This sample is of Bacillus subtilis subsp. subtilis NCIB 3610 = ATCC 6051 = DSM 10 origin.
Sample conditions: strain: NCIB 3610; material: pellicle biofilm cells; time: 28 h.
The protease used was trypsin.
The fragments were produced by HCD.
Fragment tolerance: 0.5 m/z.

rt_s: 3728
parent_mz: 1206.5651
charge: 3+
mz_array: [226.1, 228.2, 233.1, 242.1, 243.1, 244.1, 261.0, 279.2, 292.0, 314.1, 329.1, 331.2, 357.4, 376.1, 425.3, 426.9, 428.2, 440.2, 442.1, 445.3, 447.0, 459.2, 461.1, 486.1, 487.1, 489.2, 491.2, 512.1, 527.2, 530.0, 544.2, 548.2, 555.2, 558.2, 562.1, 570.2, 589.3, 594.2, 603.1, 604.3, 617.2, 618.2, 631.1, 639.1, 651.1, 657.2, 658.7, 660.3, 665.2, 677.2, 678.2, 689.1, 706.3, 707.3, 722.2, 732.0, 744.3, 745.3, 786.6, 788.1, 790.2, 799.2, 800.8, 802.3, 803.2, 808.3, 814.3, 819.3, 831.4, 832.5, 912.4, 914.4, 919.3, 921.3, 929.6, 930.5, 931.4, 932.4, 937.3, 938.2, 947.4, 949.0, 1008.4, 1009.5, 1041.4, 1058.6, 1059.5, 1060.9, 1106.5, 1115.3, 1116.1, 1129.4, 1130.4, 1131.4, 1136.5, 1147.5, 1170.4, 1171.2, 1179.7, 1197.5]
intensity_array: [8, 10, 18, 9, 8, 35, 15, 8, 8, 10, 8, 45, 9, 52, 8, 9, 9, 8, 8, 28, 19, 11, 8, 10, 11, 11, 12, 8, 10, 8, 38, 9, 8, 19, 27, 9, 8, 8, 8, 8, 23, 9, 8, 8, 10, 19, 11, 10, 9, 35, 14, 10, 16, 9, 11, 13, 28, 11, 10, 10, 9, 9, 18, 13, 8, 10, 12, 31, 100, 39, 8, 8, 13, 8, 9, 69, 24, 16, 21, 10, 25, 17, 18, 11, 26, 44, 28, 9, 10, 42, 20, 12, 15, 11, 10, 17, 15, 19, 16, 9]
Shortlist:
1. NTDPDYLQSLLLPYDADDM[+15.9949]EAYQVSSLVNSPK: 60%
2. NTDPDYLQSLLQPYDADDMEAYQVSSLVNSPK isolated at M+1: 30%
More than one peptide fits the precursor and some of the fragments.
Interpreted peaks, taking the likeliest candidate: 226.1 is y(2)-H2O | 244.1 is y(2) | 314.1 is y(3)-NH3 or b(3)-NH3 | 329.1 is y(6)++ | 331.2 is y(3) | 428.2 is b(4) or y(4)-NH3 | 445.3 is y(4) | 544.2 is y(5) | 657.2 is y(6) | 706.3 is b(6) | 707.3 is b(6) M+1 | 744.3 is y(7) | 745.3 is y(7) M+1 | 802.3 is b(7)-NH3 | 803.2 is b(7)-NH3 M+1 | 819.3 is b(7) | 831.4 is y(8) | 832.5 is y(8) M+1 | 912.4 is y(9)-H2O | 919.3 is a(8) | 930.5 is y(9) | 931.4 is y(9) M+1 | 947.4 is b(8) | 1058.6 is y(10) | 1059.5 is y(10) M+1 | 1147.5 is b(10) | 1179.7 is y(21)++